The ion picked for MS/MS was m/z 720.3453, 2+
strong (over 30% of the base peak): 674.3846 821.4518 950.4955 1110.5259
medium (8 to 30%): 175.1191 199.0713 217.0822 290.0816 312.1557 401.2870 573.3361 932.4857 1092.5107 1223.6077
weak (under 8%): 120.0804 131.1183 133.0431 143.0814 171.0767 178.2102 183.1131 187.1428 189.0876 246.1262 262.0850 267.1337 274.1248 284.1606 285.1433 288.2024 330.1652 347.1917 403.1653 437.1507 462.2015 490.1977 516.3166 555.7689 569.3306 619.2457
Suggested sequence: N[Deamidated]TLC[Carbamidomethyl]EFTGDILR [very high, 98%]
Modifications: deamidation on N1 and carbamidomethylation on C4
Precursor error: -0.1 ppm
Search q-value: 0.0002
Observed mass: 1438.676 Da
Fragment assignments:
175.12,y1
288.20,y2
401.29,y3
516.32,y4
573.34,y5
674.38,y6
821.45,y7
950.50,y8
1110.53,y9
555.77,y9++
1223.61,y10
217.08,b2
330.17,b3
490.20,b4
619.25,b5
932.49,y8-H2O
1092.51,y9-H2O
199.07,b2-H2O
312.16,b3-H2O
189.09,a2
462.20,a4
246.13,internal LC[Carbamidomethyl]-CO
262.09,internal C[Carbamidomethyl]E-CO
274.12,internal LC[Carbamidomethyl]
290.08,internal C[Carbamidomethyl]E
403.17,internal LC[Carbamidomethyl]E
437.15,internal C[Carbamidomethyl]EF
120.08,imm. F
133.04,imm. C(cam)

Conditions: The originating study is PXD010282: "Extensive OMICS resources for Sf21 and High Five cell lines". Species in the dataset: Spodoptera frugiperda and Trichoplusia ni. The sample: strain: High Five; material: cells; extract: tryptic peptides, high pH reversed-phase prefractionated; method: MaxQuant Andromeda peak list, HCD FTMS. The sample was digested using trypsin. Peaks come from MaxQuant's processed lists, in which most multiply charged fragments are given as 1+.